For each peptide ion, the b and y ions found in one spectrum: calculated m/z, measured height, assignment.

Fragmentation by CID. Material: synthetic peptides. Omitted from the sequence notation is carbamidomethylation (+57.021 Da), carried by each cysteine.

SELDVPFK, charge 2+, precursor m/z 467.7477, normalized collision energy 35
```
• m/z 217.082 intensidad 46 <b2>
• m/z 330.166 intensidad 9 <b3>
• m/z 359.710 intensidad 2 <y6^2>
• m/z 391.234 intensidad 18 <y3>
• m/z 424.232 intensidad 3 <y7^2>
• m/z 445.193 intensidad 10 <b4>
• m/z 490.302 intensidad 10 <y4>
• m/z 544.261 intensidad 9 <b5>
• m/z 605.329 intensidad 26 <y5>
• m/z 718.413 intensidad 100 <y6>
• m/z 788.383 intensidad 1 <b7>
```

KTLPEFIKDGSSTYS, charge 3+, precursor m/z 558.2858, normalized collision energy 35
```
• m/z 269.113 intensidad 5 <y2>
• m/z 343.234 intensidad 2 <b3>
• m/z 415.245 intensidad 2 <b7^2>
• m/z 457.193 intensidad 3 <y4>
• m/z 479.230 intensidad 4 <y9^2>
• m/z 536.805 intensidad 2 <b9^2>
• m/z 544.225 intensidad 4 <y5>
• m/z 552.764 intensidad 38 <y10^2>
• m/z 565.316 intensidad 1 <b10^2>
• m/z 569.329 intensidad 1 <b5>
• m/z 608.832 intensidad 6 <b11^2>
• m/z 652.348 intensidad 6 <b12^2>
• m/z 702.872 intensidad 59 <b13^2>
• m/z 716.273 intensidad 6 <y7>
• m/z 772.878 intensidad 4 <y14^2>
• m/z 784.404 intensidad 100 <b14^2>
• m/z 829.482 intensidad 4 <b7>
• m/z 844.368 intensidad 2 <y8>
```

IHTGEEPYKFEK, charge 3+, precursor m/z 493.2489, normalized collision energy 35
```
• m/z 147.113 intensidad 2 <y1>
• m/z 205.113 intensidad 1 <b4^2>
• m/z 251.150 intensidad 42 <b2>
• m/z 276.155 intensidad 1 <y2>
• m/z 334.156 intensidad 4 <b6^2>
• m/z 352.198 intensidad 4 <b3>
• m/z 406.221 intensidad 46 <y6^2>
• m/z 423.224 intensidad 5 <y3>
• m/z 464.214 intensidad 1 <b8^2>
• m/z 470.742 intensidad 18 <y7^2>
• m/z 535.264 intensidad 1 <y8^2>
• m/z 538.262 intensidad 10 <b5>
• m/z 551.319 intensidad 4 <y4>
• m/z 563.774 intensidad 14 <y9^2>
• m/z 601.796 intensidad 2 <b10^2>
• m/z 614.298 intensidad 100 <y10^2>
• m/z 666.317 intensidad 21 <b11^2>
• m/z 667.305 intensidad 12 <b6>
• m/z 682.828 intensidad 13 <y11^2>
• m/z 714.382 intensidad 3 <y5>
• m/z 811.435 intensidad 10 <y6>
• m/z 927.421 intensidad 1 <b8>
• m/z 940.477 intensidad 2 <y7>
```

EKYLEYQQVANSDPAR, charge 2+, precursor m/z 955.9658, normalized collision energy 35
```
• m/z 343.209 intensidad 81 <y3>
• m/z 421.208 intensidad 11 <b3>
• m/z 458.236 intensidad 6 <y4>
• m/z 534.292 intensidad 12 <b4>
• m/z 541.761 intensidad 1 <b8^2>
• m/z 545.268 intensidad 15 <y5>
• m/z 591.295 intensidad 3 <b9^2>
• m/z 624.802 intensidad 2 <y11^2>
• m/z 659.311 intensidad 47 <y6>
• m/z 663.335 intensidad 15 <b5>
• m/z 727.352 intensidad 1 <b12^2>
• m/z 730.348 intensidad 93 <y7>
• m/z 745.865 intensidad 3 <y13^2>
• m/z 784.865 intensidad 3 <b13^2>
• m/z 826.398 intensidad 11 <b6>
• m/z 827.397 intensidad 18 <y14^2>
• m/z 829.416 intensidad 52 <y8>
• m/z 833.391 intensidad 6 <b14^2>
• m/z 868.910 intensidad 3 <b15^2>
• m/z 891.444 intensidad 74 <y15^2>
• m/z 1082.515 intensidad 14 <b8>
• m/z 1085.533 intensidad 48 <y10>
• m/z 1181.584 intensidad 32 <b9>
• m/z 1248.597 intensidad 94 <y11>
• m/z 1252.621 intensidad 24 <b10>
• m/z 1366.664 intensidad 14 <b11>
• m/z 1377.639 intensidad 52 <y12>
• m/z 1453.696 intensidad 11 <b12>
• m/z 1490.723 intensidad 34 <y13>
• m/z 1568.723 intensidad 100 <b13>
• m/z 1653.787 intensidad 23 <y14>
• m/z 1736.813 intensidad 7 <b15>
```

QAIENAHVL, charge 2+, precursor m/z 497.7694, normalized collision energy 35
```
• m/z 200.103 intensidad 11 <b2>
• m/z 231.170 intensidad 10 <y2>
• m/z 313.187 intensidad 16 <b3>
• m/z 341.680 intensidad 6 <y6^2>
• m/z 368.229 intensidad 29 <y3>
• m/z 382.688 intensidad 4 <b7^2>
• m/z 398.222 intensidad 41 <y7^2>
• m/z 432.222 intensidad 51 <b8^2>
• m/z 433.740 intensidad 3 <y8^2>
• m/z 439.266 intensidad 39 <y4>
• m/z 442.230 intensidad 8 <b4>
• m/z 553.309 intensidad 100 <y5>
• m/z 682.352 intensidad 81 <y6>
• m/z 764.369 intensidad 4 <b7>
• m/z 795.436 intensidad 24 <y7>
• m/z 863.437 intensidad 11 <b8>
• m/z 866.473 intensidad 22 <y8>
```

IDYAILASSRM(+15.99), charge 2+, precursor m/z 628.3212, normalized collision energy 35
```
• m/z 229.118 intensidad 2 <b2>
• m/z 322.154 intensidad 14 <y2>
• m/z 340.673 intensidad 1 <y6^2>
• m/z 392.182 intensidad 7 <b3>
• m/z 397.215 intensidad 1 <y7^2>
• m/z 409.186 intensidad 37 <y3>
• m/z 432.734 intensidad 3 <y8^2>
• m/z 463.219 intensidad 31 <b4>
• m/z 496.218 intensidad 89 <y4>
• m/z 514.266 intensidad 8 <y9^2>
• m/z 545.798 intensidad 9 <b10^2>
• m/z 567.255 intensidad 81 <y5>
• m/z 571.779 intensidad 5 <y10^2>
• m/z 576.303 intensidad 62 <b5>
• m/z 680.340 intensidad 100 <y6>
• m/z 689.387 intensidad 49 <b6>
• m/z 760.424 intensidad 63 <b7>
• m/z 793.424 intensidad 29 <y7>
• m/z 847.456 intensidad 17 <b8>
• m/z 864.461 intensidad 10 <y8>
• m/z 934.488 intensidad 6 <b9>
• m/z 1027.524 intensidad 7 <y9>
• m/z 1090.589 intensidad 80 <b10>
• m/z 1142.551 intensidad 2 <y10>
```

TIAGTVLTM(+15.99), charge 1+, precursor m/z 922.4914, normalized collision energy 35
```
• m/z 267.101 intensidad 5 <y2>
• m/z 343.198 intensidad 1 <b4>
• m/z 380.185 intensidad 16 <y3>
• m/z 444.245 intensidad 2 <b5>
• m/z 479.253 intensidad 19 <y4>
• m/z 543.314 intensidad 36 <b6>
• m/z 580.301 intensidad 5 <y5>
• m/z 637.323 intensidad 28 <y6>
• m/z 656.398 intensidad 31 <b7>
• m/z 708.360 intensidad 100 <y7>
• m/z 757.445 intensidad 30 <b8>
• m/z 821.444 intensidad 2 <y8>
```